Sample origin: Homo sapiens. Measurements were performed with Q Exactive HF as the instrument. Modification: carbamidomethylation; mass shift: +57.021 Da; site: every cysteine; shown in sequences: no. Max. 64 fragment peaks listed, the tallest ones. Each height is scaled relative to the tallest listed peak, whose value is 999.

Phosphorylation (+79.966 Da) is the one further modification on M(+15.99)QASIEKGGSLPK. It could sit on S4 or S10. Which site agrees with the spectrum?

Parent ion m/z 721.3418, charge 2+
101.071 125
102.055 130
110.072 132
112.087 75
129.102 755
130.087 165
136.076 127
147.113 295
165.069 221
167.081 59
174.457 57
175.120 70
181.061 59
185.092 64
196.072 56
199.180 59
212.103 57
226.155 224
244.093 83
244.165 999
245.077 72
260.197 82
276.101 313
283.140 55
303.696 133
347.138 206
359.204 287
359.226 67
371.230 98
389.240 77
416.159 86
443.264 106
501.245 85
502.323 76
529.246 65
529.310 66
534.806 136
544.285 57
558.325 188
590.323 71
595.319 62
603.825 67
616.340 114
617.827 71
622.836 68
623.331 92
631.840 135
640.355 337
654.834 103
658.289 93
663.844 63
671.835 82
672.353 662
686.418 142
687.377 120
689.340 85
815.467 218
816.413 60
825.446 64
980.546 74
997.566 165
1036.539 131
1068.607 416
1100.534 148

The site that agrees with y6 at 558.325, y7 at 686.418 and y8 at 815.467 is S4 and not S10. Result: site S4, M(+15.99)QAS(+79.97)IEKGGSLPK.

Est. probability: 99%
Fragment assignments:
imm. Q: 101.071
imm. E: 102.055
y1-H2O: 129.102
y1-NH3: 130.087
y1: 147.113
b2-CH4SO: 212.103
y2-H2O: 226.155
y2: 244.165
b2: 276.101
b3-CH4SO: 283.140
b3: 347.138
int IEK: 371.230
b4-H3PO4: 416.159
b5-H3PO4: 529.246
y11-H3PO4^2: 534.806
y6: 558.325
b6-H3PO4: 658.289
precursor-H3PO4^2: 672.353
y7: 686.418
precursor-CH4SO^2: 689.340
y8: 815.467
y10-H3PO4: 997.566
y11-H3PO4: 1068.607
b11-H3PO4: 1100.534